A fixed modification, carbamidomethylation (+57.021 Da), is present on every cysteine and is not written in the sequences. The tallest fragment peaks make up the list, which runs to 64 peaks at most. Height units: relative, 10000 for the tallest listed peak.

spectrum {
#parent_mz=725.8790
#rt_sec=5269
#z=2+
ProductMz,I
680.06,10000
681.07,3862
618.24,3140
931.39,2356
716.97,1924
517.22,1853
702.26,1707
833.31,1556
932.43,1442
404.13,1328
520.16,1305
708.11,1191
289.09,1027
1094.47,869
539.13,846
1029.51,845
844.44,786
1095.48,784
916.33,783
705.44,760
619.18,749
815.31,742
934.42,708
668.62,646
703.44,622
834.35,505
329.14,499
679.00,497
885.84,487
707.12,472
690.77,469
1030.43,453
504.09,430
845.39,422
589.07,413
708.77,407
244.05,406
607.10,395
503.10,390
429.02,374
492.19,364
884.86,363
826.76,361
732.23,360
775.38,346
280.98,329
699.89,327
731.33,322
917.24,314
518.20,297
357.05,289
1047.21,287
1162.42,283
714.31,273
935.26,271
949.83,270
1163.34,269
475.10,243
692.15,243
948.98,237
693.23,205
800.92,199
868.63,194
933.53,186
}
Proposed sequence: AGDLYSILTLDNR (0.75); AGDLYSILTIDNR (0.20)
I/L variants: identical fragment masses.
Precursor neutral mass: 1449.743 Da
Matched peaks (first sequence): b3 at 244.05, y2 at 289.09, a4 at 329.14, b4 at 357.05, y3 at 404.13, a5 at 492.19, y4 at 517.22, y4 M+1 at 518.20, b5 at 520.16, y5 at 618.24, y5 M+1 at 619.18, b7-H2O at 702.26, b7-H2O M+1 at 703.44, y6-NH3 at 714.31, parent-H2O 2+ at 716.97, y6 at 731.33, b8-H2O at 815.31, b8 at 833.31, b8 M+1 at 834.35, y7 at 844.44, y7 M+1 at 845.39, b9-H2O at 916.33, b9-H2O M+1 at 917.24, y8 at 931.39, y8 M+1 at 932.43, b9 at 934.42, b9 M+1 at 935.26, b10-H2O at 1029.51, b10-H2O M+1 at 1030.43, y9 at 1094.47

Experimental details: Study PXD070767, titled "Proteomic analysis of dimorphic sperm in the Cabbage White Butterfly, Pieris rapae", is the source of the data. Biological source: Pieris rapae rapae. The sample: health: wild-caught adult male. Protein cleavage by trypsin. The instrument was Orbitrap Fusion Lumos, and the fragmentation method was CID. Fragment masses are of low resolution, good to about 0.5 m/z.